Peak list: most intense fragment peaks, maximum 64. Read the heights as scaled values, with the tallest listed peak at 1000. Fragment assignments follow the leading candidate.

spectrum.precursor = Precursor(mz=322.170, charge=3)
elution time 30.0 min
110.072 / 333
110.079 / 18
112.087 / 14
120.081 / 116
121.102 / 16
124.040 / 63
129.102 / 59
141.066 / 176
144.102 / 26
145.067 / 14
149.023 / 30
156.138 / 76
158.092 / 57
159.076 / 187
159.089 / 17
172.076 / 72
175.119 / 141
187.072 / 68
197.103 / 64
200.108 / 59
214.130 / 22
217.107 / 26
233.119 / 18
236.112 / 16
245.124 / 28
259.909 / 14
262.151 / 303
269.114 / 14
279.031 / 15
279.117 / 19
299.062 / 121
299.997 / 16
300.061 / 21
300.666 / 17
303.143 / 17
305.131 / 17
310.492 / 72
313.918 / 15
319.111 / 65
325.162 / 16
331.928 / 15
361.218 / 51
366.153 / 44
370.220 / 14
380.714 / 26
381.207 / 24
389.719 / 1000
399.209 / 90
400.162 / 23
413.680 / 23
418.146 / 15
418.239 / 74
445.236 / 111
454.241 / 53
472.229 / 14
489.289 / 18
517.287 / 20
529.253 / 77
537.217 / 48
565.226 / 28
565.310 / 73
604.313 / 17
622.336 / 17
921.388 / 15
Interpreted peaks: imm(R-17) 112.087, imm(F) 120.081, y1-17 158.092, a2 159.076, y1 175.119, b2 187.072, int. GR 214.130, y2-17 245.124, y2 262.151, y3 361.218, y7-18(2+) 380.714, y7-17(2+) 381.207, y7(2+) 389.719, y4 418.239, y8-18(2+) 445.236, y8(2+) 454.241, b5-18 529.253, y5 565.310
Peptide call: GEGRFGVSR (99%)
Mods: none; Chemical formula: C40H65N15O13; Theoretical neutral mass: 963.4886 Da; Share of listed intensity explained: 56%; Source protein: Vasculin-like protein 1 (GPBP1L1, Q9HC44); Location: 36-44; Order not shown by the fragments: G3-R4

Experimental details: Derived from Homo sapiens. Proteolytic enzyme: trypsin. Precursor fragmentation: HCD.